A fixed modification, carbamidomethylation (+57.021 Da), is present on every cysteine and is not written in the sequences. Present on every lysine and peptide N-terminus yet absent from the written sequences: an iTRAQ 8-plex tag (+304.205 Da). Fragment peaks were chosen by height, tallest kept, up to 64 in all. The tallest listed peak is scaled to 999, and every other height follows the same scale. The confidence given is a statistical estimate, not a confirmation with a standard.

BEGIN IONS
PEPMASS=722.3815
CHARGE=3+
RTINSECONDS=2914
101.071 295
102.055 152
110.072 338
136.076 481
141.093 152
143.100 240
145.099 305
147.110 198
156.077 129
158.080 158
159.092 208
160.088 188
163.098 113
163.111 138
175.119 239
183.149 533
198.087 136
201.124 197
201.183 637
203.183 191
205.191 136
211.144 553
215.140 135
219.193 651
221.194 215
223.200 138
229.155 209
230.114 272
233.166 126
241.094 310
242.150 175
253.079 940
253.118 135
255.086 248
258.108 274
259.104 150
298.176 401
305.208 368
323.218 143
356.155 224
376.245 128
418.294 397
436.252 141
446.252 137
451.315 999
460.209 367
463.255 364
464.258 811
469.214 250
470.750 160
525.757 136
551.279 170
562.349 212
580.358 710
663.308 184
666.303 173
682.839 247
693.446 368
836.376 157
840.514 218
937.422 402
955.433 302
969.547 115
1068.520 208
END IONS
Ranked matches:
1. MDDSTTLQEFIEK (99%)
Chemical formula: C80[13C]14H153N21[15N]2O32S
Precursor error: +2.0 ppm
Explained intensity: 25%
Protein match: Translation initiation factor eIF2B subunit alpha (C7M84_021898, A0A3R7MK50)
Protein's organism: Penaeus vannamei
Observed mass: 2164.123 Da
Residues the ladder does not order: S4-T6
Labelled peaks:
- imm(Q), 101.071
- imm(E), 102.055
- b1, 436.252
- y1, 451.315
- b2, 551.279
- y2-H2O, 562.349
- y2, 580.358
- b3, 666.303
- y3, 693.446
- b5-H2O, 836.376
- y4, 840.514
- b6-H2O, 937.422
- b6, 955.433
- y5, 969.547
- b7, 1068.520

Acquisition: Derived from Penaeus vannamei. Recorded for this sample: material: hepatopancreas; treatment: white spot syndrome virus infection; time: 12 h post infection. The enzyme used for digestion was trypsin. Acquired on Q Exactive HF.